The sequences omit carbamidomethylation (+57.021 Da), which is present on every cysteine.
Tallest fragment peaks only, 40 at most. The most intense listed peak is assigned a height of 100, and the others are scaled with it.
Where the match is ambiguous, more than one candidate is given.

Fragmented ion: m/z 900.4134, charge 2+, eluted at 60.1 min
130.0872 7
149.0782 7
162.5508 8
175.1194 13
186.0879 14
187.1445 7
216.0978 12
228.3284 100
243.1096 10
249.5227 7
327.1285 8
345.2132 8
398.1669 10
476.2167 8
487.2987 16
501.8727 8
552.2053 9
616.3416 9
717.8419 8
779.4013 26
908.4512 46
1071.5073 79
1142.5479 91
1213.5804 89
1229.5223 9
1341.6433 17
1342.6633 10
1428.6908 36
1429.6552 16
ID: ANGESQAAYEYEAQLR (99%)
Calculated mass: 1798.8122 Da
Cleavages seen: 12 of 15
From protein: Predicted O-linked N-acetylglucosamine transferase, SPINDLY family (NCTC10529_01246, A0AAX2J3U6)
Location: 233-248
Protein's organism: Kingella kingae
Order not shown by the fragments: A1-N2, A13-L15
Fragment matches: 175.1194 -> y1 | 186.0879 -> b2 | 216.0978 -> internal-SQ | 243.1096 -> b3 | 487.2987 -> y4 | 616.3416 -> y5 | 779.4013 -> y6 | 908.4512 -> y7 | 1071.5073 -> y8 | 1142.5479 -> y9 | 1213.5804 -> y10 | 1341.6433 -> y11 | 1428.6908 -> y12

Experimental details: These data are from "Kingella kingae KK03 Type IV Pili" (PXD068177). Organism of origin: Kingella kingae PYKK081. Experimental condition: strain: KK03; genotype: wild type; material: purified type IV pili; medium: chocolate agar. Digestion protease: trypsin. Measurements were performed with Orbitrap Exploris 480 as the instrument.